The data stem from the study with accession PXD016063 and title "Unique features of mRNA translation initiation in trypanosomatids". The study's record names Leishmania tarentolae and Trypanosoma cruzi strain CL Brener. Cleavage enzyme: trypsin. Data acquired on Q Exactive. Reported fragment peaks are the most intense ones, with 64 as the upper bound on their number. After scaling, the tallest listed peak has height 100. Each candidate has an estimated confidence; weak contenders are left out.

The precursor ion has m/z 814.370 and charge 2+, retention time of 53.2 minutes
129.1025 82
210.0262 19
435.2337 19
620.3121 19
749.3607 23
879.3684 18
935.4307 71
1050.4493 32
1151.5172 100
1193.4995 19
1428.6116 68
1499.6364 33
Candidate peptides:
- KANYTDADEANPYR - confident
Modifications: none
Elemental formula: C69H102N20O26
Calculated monoisotopic mass: 1626.7274 Da
Share of listed intensity explained: 80%
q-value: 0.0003
Annotation: 435.23 (y3), 620.31 (y5), 749.36 (y6), 879.37 (b8), 935.43 (y8), 1050.45 (y9), 1151.52 (y10), 1193.50 (b11), 1428.61 (y12), 1499.64 (y13)